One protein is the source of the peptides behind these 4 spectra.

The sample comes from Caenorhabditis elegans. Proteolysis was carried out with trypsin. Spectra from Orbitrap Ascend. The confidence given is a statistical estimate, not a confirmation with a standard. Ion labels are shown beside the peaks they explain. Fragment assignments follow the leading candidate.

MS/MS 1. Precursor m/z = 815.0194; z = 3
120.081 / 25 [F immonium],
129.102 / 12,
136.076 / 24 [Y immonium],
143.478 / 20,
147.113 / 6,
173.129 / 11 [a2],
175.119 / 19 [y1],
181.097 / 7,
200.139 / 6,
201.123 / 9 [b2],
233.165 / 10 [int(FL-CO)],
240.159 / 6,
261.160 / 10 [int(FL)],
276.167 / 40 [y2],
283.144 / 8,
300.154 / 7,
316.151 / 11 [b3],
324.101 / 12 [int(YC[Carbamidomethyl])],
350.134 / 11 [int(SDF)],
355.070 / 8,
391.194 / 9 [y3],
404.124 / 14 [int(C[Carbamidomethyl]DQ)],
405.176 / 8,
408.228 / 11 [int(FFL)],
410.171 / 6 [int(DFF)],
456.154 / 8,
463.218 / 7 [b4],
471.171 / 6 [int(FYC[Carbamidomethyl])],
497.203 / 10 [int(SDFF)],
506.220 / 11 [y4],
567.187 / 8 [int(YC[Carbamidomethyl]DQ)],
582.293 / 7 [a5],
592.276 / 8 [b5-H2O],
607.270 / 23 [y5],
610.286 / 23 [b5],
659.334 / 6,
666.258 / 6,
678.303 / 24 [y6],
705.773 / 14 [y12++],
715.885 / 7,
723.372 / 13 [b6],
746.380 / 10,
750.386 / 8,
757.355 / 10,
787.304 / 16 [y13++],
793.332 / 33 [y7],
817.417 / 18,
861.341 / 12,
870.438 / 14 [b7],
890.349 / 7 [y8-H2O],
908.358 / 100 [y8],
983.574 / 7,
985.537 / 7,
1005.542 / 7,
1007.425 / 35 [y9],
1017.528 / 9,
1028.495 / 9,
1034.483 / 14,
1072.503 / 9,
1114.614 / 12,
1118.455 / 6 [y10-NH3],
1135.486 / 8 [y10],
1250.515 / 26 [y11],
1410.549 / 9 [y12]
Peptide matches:
* ISDFFLFYC[Carbamidomethyl]DQVDDATDDTR | 99%

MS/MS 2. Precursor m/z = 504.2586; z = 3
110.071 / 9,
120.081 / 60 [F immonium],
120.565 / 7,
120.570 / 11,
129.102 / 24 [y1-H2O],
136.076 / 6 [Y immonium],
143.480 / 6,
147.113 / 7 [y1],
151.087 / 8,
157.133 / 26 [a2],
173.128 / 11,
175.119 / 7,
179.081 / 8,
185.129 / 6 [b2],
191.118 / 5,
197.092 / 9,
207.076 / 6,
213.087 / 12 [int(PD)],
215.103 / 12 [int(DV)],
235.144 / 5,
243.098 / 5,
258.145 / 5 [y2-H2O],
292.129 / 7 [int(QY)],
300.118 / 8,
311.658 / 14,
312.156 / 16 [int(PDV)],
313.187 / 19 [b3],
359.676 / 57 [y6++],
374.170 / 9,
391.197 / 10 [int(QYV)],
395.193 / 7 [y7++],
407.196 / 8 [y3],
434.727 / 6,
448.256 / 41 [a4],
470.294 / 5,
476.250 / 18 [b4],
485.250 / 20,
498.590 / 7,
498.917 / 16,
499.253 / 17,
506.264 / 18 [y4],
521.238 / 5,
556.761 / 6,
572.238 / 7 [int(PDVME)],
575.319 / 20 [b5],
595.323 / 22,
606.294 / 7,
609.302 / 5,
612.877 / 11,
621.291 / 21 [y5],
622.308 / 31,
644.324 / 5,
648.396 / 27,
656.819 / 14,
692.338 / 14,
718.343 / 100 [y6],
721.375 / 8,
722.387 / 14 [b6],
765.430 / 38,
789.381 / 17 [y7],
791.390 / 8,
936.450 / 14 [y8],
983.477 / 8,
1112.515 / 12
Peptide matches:
* AIQYVFAPDVMEK | 99%

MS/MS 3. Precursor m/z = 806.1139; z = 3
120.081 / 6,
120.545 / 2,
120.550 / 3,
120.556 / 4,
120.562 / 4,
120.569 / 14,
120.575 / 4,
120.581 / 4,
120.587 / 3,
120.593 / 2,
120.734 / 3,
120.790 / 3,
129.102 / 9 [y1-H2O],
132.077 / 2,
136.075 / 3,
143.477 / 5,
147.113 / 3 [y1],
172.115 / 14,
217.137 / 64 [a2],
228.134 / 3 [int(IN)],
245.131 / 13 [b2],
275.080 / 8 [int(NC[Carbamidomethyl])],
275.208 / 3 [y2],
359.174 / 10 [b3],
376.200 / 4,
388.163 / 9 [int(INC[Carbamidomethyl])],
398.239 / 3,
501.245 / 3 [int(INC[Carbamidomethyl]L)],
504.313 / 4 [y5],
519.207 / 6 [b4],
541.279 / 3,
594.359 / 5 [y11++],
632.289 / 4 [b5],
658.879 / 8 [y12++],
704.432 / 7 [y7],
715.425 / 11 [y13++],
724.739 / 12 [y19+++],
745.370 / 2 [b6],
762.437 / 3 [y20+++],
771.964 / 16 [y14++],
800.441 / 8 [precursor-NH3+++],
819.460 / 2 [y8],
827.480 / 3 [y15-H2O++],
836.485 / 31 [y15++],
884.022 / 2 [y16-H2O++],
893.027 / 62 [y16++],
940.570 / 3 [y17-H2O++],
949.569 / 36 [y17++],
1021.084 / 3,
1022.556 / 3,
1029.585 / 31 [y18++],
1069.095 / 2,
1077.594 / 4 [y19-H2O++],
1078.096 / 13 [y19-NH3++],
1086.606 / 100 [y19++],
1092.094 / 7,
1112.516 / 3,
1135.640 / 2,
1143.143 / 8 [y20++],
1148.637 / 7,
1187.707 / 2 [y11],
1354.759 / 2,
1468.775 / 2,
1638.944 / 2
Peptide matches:
* MINC[Carbamidomethyl]LLELLELRVDTVAGTKK | 99%

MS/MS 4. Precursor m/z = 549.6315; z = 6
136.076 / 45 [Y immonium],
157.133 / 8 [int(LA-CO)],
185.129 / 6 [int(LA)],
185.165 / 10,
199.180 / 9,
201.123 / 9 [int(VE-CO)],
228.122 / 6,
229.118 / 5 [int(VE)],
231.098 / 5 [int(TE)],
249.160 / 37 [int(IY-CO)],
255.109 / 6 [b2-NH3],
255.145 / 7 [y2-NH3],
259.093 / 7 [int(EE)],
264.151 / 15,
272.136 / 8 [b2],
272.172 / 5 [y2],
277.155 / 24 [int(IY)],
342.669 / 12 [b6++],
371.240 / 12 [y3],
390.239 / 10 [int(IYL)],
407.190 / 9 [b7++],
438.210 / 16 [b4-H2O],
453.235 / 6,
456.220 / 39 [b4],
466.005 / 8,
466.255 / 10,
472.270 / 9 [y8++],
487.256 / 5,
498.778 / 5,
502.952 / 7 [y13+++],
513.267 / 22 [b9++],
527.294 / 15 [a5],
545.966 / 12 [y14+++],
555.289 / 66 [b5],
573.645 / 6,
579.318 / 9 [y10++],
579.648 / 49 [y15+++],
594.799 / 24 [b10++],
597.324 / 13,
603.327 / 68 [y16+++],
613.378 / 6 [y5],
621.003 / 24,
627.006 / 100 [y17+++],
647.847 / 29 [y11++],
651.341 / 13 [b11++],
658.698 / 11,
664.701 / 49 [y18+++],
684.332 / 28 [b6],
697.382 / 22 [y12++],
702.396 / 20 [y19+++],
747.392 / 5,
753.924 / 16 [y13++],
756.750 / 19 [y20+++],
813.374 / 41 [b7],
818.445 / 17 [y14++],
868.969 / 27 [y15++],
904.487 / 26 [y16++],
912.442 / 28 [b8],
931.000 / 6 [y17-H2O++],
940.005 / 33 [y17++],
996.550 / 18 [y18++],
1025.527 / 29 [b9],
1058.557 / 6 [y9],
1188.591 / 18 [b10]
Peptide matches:
* DRPSVEEVIYLLAATELVHVDSDKNKVPR | 99%

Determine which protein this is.
Condensin complex subunit 1 (dpy-28, Q9U2M1).

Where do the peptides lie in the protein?
MINCLLELLELRVDTVAGTKK (208-228), AIQYVFAPDVMEK (230-242), DRPSVEEVIYLLAATELVHVDSDKNKVPR (796-824), ISDFFLFYCDQVDDATDDTR (984-1003).

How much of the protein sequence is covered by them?
83 of the 1499 residues, or 6%.